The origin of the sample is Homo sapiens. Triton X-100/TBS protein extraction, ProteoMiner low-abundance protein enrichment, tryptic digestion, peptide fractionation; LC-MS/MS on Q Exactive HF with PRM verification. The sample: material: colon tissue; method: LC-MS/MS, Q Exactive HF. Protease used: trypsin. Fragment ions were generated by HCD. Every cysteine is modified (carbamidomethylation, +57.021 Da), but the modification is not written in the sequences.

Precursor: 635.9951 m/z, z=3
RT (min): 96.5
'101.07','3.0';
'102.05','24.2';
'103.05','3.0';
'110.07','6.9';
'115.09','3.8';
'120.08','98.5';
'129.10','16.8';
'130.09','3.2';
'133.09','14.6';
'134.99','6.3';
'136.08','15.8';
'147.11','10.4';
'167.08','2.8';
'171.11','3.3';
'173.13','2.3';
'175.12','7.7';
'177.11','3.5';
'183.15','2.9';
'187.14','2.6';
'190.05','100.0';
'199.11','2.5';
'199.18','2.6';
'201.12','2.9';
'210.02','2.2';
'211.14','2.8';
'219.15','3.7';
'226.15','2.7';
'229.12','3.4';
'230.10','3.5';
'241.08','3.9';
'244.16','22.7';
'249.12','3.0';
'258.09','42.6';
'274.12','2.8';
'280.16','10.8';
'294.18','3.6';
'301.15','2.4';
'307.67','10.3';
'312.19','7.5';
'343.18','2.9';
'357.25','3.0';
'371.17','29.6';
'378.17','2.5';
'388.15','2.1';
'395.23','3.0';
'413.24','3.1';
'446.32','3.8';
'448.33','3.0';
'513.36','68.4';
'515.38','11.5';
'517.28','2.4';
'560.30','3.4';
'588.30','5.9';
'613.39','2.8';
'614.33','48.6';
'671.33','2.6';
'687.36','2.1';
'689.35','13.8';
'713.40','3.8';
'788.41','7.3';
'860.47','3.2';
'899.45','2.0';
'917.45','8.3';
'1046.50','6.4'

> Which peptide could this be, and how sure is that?
1) TPITFEVEEFVPCIPK (0.99)

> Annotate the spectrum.
imm(E) (102.05), imm(F) (120.08), y1-H2O (129.10), y1-NH3 (130.09), y1 (147.11), a2 (171.11), b2 (199.11), y2-H2O (226.15), y2 (244.16), b3-H2O (294.18), y5++ (307.67), b3 (312.19), y3 (357.25), int(PCI) (371.17), int(TFE) (378.17), b4-H2O (395.23), b4 (413.24), y4 (517.28), b5 (560.30), int(PITFE) (588.30), y5 (614.33), b6-H2O (671.33), int(PITFEV) (687.36), b6 (689.35), y6 (713.40), b7 (788.41), y7 (860.47), b8-H2O (899.45), b8 (917.45), b9 (1046.50)

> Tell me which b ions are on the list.
b2, b3, b4, b5, b6, b7, b8 and b9.

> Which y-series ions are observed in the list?
y1, y2, y3, y4, y5, y6 and y7.

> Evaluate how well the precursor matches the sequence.
Error +2.1 ppm vs. calculated m/z 635.9937.